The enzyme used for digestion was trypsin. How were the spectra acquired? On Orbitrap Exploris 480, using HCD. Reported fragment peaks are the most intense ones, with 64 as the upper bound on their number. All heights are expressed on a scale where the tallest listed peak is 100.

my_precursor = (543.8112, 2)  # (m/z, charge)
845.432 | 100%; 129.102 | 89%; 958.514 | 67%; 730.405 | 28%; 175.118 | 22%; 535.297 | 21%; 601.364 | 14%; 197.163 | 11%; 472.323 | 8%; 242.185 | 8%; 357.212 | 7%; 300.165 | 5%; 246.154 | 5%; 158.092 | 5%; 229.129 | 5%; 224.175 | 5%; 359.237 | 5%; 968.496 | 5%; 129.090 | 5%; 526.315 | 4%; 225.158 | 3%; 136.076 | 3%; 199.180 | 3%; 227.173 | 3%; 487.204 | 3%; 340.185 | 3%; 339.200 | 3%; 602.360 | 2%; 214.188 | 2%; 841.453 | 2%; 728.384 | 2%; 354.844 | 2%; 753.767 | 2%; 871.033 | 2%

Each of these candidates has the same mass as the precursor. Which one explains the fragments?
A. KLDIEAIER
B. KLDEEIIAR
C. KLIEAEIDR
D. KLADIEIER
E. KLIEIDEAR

Option B.

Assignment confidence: 99%
Assigned peaks: [(175.12, "y(1) +R"), (246.15, "y(2) +A"), (359.24, "y(3) +I"), (472.32, "y(4) +I"), (601.36, "y(5) +E"), (730.41, "y(6) +E"), (845.43, "y(7) +D"), (958.51, "y(8) +L"), (242.19, "b(2) +KL"), (357.21, "b(3) +D"), (728.38, "b(6) +EEI"), (158.09, "y(1)-NH3"), (229.13, "y(2)-NH3"), (224.18, "b(2)-H2O"), (225.16, "b(2)-NH3"), (339.20, "b(3)-H2O"), (340.19, "b(3)-NH3"), (214.19, "a(2)"), (535.30, "precursor-NH3^2+"), (199.18, "int II-CO"), (227.17, "int II"), (487.20, "int LDEE")]